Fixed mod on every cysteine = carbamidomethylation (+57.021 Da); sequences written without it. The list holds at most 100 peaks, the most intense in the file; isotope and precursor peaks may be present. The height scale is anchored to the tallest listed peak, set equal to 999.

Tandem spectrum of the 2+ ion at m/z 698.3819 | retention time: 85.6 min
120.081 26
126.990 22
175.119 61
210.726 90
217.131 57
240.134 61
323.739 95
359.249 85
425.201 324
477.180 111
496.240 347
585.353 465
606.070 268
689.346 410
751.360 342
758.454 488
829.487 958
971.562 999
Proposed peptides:
#1 (pyro)-QAELAAASLQALAR (0.90)
Monoisotopic mass: 1394.7518 Da; Precursor error: -1.8 ppm; Matched intensity: 61%; Cleavages seen: 5 of 13; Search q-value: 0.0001; Species: Chlamydomonas reinhardtii; Observed mass: 1394.749 Da; Order not fixed by the main ion series: Q1-L4, S8-A13
Fragment annotation: 971.56 -> y10 | 829.49 -> y8 | 758.45 -> y7 | 496.24 -> b5 | 425.20 -> b4 | 175.12 -> y1

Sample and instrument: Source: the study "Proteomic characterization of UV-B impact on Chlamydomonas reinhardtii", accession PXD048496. The sample material stems from Chlamydomonas reinhardtii. Sample details: material: cells, membrane-enriched pellet; treatment: control (UV-B blocked); time: 16 h; medium: High Salt Medium. Protease used: trypsin. Measured on Q Exactive HF.